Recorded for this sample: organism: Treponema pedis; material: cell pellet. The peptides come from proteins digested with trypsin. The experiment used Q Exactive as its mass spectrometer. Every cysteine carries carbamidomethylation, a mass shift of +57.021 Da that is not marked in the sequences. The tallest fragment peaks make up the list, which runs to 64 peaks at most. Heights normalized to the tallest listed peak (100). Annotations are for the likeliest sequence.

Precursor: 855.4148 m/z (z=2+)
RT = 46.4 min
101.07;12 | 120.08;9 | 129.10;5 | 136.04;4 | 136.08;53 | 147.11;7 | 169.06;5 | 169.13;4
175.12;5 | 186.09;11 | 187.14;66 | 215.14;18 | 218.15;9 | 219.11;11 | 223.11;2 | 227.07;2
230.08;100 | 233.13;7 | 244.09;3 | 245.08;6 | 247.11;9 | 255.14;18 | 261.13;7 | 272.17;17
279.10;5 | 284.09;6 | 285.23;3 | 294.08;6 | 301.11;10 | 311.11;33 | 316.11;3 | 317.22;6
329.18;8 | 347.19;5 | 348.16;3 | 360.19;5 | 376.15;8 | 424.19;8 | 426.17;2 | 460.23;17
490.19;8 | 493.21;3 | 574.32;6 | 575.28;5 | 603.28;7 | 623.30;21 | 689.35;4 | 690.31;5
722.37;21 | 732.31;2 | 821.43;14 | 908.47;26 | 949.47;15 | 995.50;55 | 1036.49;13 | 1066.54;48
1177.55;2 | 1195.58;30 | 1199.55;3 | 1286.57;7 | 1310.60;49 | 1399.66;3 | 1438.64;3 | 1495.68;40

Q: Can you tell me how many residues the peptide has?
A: It contains 16 residues.

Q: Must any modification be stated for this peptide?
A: No, none to report.

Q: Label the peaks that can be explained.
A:
* 101.07 = Q immonium
* 136.08 = Y immonium
* 175.12 = y1
* 186.09 = internal-GQ
* 187.14 = a2
* 215.14 = b2
* 227.07 = internal-DE-H2O
* 244.09 = internal-QD
* 245.08 = internal-DE
* 255.14 = y2-NH3
* 272.17 = y2
* 301.11 = internal-GQD
* 316.11 = internal-DEA
* 460.23 = y4
* 623.30 = y5
* 722.37 = y6
* 821.43 = y7
* 908.47 = y8
* 995.50 = y9
* 1066.54 = y10
* 1177.55 = y11-H2O
* 1195.58 = y11
* 1310.60 = y12
* 1438.64 = b14
* 1495.68 = y14

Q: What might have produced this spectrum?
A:
1. TLGQDEASSVVYGMPR, confident, 99%
Likely also present: YM(ox)LSYSPYDNIEAK, 2+, precursor 855.39. Ions: y1 147.11, y2 218.15, b2 311.11, y3 347.19, b3 424.19, y5 574.32, y6 689.35, y8 949.47, y9 1036.49, y10 1199.55